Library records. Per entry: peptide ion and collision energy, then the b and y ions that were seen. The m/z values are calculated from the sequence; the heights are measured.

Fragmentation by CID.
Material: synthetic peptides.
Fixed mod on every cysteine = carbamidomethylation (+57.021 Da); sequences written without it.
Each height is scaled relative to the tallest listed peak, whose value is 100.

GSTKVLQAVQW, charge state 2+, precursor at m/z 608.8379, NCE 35
205.097	10	y1
333.156	48	y2
374.203	1	b4
393.229	3	b8²⁺
432.224	8	y3
442.764	9	b9²⁺
473.272	4	b5
503.261	22	y4
506.793	22	b10²⁺
536.811	3	y9²⁺
580.327	4	y10²⁺
586.356	35	b6
631.320	17	y5
714.414	23	b7
744.404	4	y6
785.452	16	b8
843.472	2	y7
884.520	100	b9
971.567	1	y8
1012.579	29	b10

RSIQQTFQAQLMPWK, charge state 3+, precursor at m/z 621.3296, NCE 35
333.192	2	y2
357.224	3	b3
401.718	2	y6²⁺
430.245	50	y3
431.233	14	b7²⁺
437.236	4	y7²⁺
485.283	5	b4
495.262	11	b8²⁺
501.265	6	y8²⁺
530.780	10	b9²⁺
561.285	47	y4
574.800	4	y9²⁺
594.810	23	b10²⁺
613.342	19	b5
625.324	1	y10²⁺
651.352	100	b11²⁺
674.369	11	y5
689.353	4	y11²⁺
714.389	5	b6
716.872	95	b12²⁺
753.382	6	y12²⁺
765.398	3	b13²⁺
802.428	15	y6
809.924	3	y13²⁺
853.440	1	y14²⁺
858.438	26	b14²⁺
861.458	3	b7
873.465	11	y7
989.516	4	b8
1001.524	12	y8
1060.553	2	b9
1148.592	1	y9

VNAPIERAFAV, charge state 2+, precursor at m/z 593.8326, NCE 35
189.123	5	y2
214.119	7	b2
285.156	13	b3
336.192	3	y3
407.229	1	y4
426.240	1	b8²⁺
451.758	8	y8²⁺
487.277	22	y9²⁺
495.293	3	b5
499.775	14	b9²⁺
535.293	100	b10²⁺
544.298	12	y10²⁺
563.330	7	y5
624.335	3	b6
692.373	4	y6
780.436	3	b7
805.457	2	y7
851.473	9	b8
902.509	43	y8
973.547	11	y9
998.542	26	b9
1069.579	5	b10

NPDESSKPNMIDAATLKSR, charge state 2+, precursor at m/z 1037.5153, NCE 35
390.246	2	y3
456.173	6	b4
503.330	2	y4
543.205	3	b5
604.378	4	y5
630.237	3	b6
658.853	2	y12²⁺
675.415	4	y6
722.901	5	y13²⁺
746.452	44	y7
758.332	9	b7
766.417	2	y14²⁺
809.933	4	y15²⁺
861.479	12	y8
874.454	34	y16²⁺
931.967	41	y17²⁺
950.459	1	b18²⁺
969.427	1	b9
974.563	6	y9
980.494	8	y18²⁺
1100.468	2	b10
1105.603	4	y10
1213.552	3	b11
1219.646	3	y11
1316.699	100	y12
1328.579	17	b12
1444.794	6	y13
1470.653	1	b14
1531.826	4	y14
1618.858	3	y15
1684.785	1	b16

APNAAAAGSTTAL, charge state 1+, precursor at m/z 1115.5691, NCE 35
354.177	4	b4
425.214	8	b5
496.251	19	b6
549.288	4	y6
567.289	30	b7
620.325	8	y7
624.310	16	b8
691.362	18	y8
711.342	18	b9
762.399	4	y9
812.390	13	b10
833.436	8	y10
913.437	36	b11
947.479	9	y11
984.474	100	b12
1044.532	4	y12

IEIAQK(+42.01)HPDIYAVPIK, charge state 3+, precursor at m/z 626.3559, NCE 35
243.134	12	b2
356.218	3	b3
357.250	3	y3
427.255	1	b4
508.295	4	y9²⁺
576.824	4	y10²⁺
661.877	3	y11²⁺
690.419	1	y6
725.906	9	y12²⁺
761.425	17	y13²⁺
809.435	2	b14²⁺
817.967	100	y14²⁺
862.478	1	b7
882.488	13	y15²⁺
1015.582	2	y9

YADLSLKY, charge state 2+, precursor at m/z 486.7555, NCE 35
182.081	30	y1
235.108	35	b2
310.176	13	y2
350.135	27	b3
396.219	6	b7²⁺
423.260	10	y3
463.219	14	b4
510.292	38	y4
550.251	7	b5
623.376	18	y5
663.335	23	b6
738.403	100	y6
791.430	43	b7
809.440	15	y7

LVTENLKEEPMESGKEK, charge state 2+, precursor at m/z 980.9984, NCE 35
404.250	2	y3
443.250	2	b4
461.272	5	y4
548.304	24	y5
557.293	7	b5
642.829	3	b11²⁺
670.377	19	b6
677.346	9	y6
702.856	3	y12²⁺
759.877	18	y13²⁺
779.377	2	b14²⁺
798.472	8	b7
808.387	5	y7
824.398	9	y14²⁺
843.424	4	b15²⁺
874.922	70	y15²⁺
905.440	100	y8
907.946	46	b16²⁺
924.456	8	y16²⁺
927.515	30	b8
1034.482	35	y9
1056.557	57	b9
1153.610	2	b10
1163.525	65	y10
1284.650	8	b11
1291.620	60	y11
1404.704	16	y12
1413.693	21	b12
1500.725	8	b13
1518.747	12	y13
1557.746	5	b14
1647.789	2	y14
1685.841	7	b15
1748.837	4	y15

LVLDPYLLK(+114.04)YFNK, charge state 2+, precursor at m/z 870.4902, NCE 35
261.156	4	y2
326.244	6	b3
408.224	16	y3
441.271	24	b4
538.324	3	b5
571.287	36	y4
585.350	4	b9²⁺
601.832	10	y8²⁺
650.358	48	y9²⁺
666.882	4	b10²⁺
701.387	12	b6
707.872	44	y10²⁺
740.416	9	b11²⁺
764.414	61	y11²⁺
797.437	2	b12²⁺
813.425	58	y5
814.471	53	b7
926.509	30	y6
927.555	32	b8
1039.594	11	y7
1169.693	29	b9
1202.657	6	y8
1299.710	100	y9
1332.756	9	b10
1414.737	15	y10
1479.825	7	b11
1527.821	14	y11
1593.868	5	b12

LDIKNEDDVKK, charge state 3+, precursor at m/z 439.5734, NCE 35
147.113	3	y1
187.642	6	y3²⁺
229.118	21	b2
245.155	7	y4²⁺
275.208	2	y2
302.669	11	y5²⁺
342.202	2	b3
357.195	4	b6²⁺
367.190	2	y6²⁺
374.276	8	y3
414.709	7	b7²⁺
424.211	8	y7²⁺
470.297	5	b4
472.222	3	b8²⁺
488.259	24	y8²⁺
489.303	11	y4
521.756	1	b9²⁺
544.801	100	y9²⁺
584.340	4	b5
585.804	6	b10²⁺
602.314	86	y10²⁺
604.330	5	y5
713.383	3	b6
733.373	1	y6
828.410	3	b7
847.416	5	y7
943.437	3	b8
1042.505	2	b9

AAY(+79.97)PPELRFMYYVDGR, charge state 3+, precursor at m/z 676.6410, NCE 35
232.140	10	y2
305.153	1	y5²⁺
347.167	2	y3
386.111	44	b3
386.685	12	y6²⁺
446.236	6	y4
452.205	1	y7²⁺
483.164	1	b4
489.726	2	b8²⁺
525.739	2	y8²⁺
563.260	7	b9²⁺
580.217	8	b5
609.299	7	y5
628.780	21	b10²⁺
660.332	39	y10²⁺
709.259	7	b6
710.312	4	b11²⁺
724.853	2	y11²⁺
772.362	15	y6
773.380	19	y12²⁺
791.844	3	b12²⁺
822.343	100	b7
841.378	4	b13²⁺
898.891	10	b14²⁺
903.403	2	y7
943.421	42	y14²⁺
978.444	2	b8
978.939	6	y15²⁺
1050.471	2	y8
1206.572	2	y9
1256.553	1	b10

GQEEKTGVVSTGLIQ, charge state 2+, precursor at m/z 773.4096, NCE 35
260.160	12	y2
373.245	6	y3
430.266	6	y4
444.173	9	b4
531.314	12	y5
572.267	9	b5
587.291	9	b12²⁺
616.348	6	y12²⁺
618.346	52	y6
643.833	33	b13²⁺
673.315	24	b6
680.870	9	y13²⁺
700.375	88	b14²⁺
717.414	36	y7
730.337	21	b7
744.899	100	y14²⁺
816.483	12	y8
829.405	55	b8
873.504	9	y9
928.473	88	b9
974.552	15	y10
1015.505	24	b10
1102.647	12	y11
1116.553	15	b11
1173.575	6	b12
1231.689	6	y12
1286.659	33	b13
1360.732	3	y13
1399.743	39	b14

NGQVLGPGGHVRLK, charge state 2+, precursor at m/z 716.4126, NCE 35
260.197	2	y2
300.130	22	b3
383.738	2	y7²⁺
399.199	20	b4
416.298	11	y3
432.264	3	y8²⁺
460.775	5	y9²⁺
508.767	3	b11²⁺
512.283	6	b5
515.366	9	y4
517.317	10	y10²⁺
566.851	9	y11²⁺
569.304	5	b6
586.818	22	b12²⁺
630.880	9	y12²⁺
643.360	23	b13²⁺
652.425	27	y5
659.391	17	y13²⁺
666.357	2	b7
709.447	8	y6
766.468	3	y7
780.400	1	b9
863.521	52	y8
917.459	9	b10
920.542	100	y9
1016.527	15	b11
1033.626	48	y10
1132.695	14	y11
1172.628	5	b12
1285.712	3	b13